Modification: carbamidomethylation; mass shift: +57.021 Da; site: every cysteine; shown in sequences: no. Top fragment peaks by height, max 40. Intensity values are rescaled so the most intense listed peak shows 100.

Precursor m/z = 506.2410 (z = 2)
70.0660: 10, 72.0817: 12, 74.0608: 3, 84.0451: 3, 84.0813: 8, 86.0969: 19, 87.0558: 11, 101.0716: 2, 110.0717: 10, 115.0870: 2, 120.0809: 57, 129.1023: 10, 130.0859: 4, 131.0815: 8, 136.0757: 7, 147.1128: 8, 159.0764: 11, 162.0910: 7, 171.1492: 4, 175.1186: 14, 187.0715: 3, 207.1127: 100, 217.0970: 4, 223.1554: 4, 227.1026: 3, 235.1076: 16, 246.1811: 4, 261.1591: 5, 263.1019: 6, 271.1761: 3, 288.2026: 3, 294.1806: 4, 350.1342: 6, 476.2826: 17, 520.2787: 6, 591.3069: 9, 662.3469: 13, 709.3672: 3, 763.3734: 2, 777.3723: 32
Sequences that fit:
#1 SFDADSTIR - high, 99%
Modifications: none; Monoisotopic mass: 1010.4669 Da; Precursor mass error: +0.6 ppm; Explained intensity: 70%; Bonds covered: 6 of 8; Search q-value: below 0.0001; From protein: Aldehyde dehydrogenase (ALDH3I1, I1KNX5); Species: Glycine max; Residues whose order the peaks leave open: S1-F2, S6-T7
Ion assignments: 175.1186 [y1]; 288.2026 [y2]; 476.2826 [y4]; 591.3069 [y5]; 662.3469 [y6]; 777.3723 [y7]; 235.1076 [b2]; 350.1342 [b3]; 271.1761 [y2-NH3]; 217.0970 [b2-H2O]; 207.1127 [a2]; 159.0764 [int. DA-CO]; 187.0715 [int. DA]; 263.1019 [int. FD]; 74.0608 [imm T]; 86.0969 [imm L/I]; 120.0809 [imm F]

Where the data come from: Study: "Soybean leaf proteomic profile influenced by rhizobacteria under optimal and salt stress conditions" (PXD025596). Organism: Glycine max. Recorded for this sample: material: leaf; setting: growth chamber, vermiculite; time: 28 days after planting. The digest was prepared with trypsin. Data acquired on Q Exactive HF.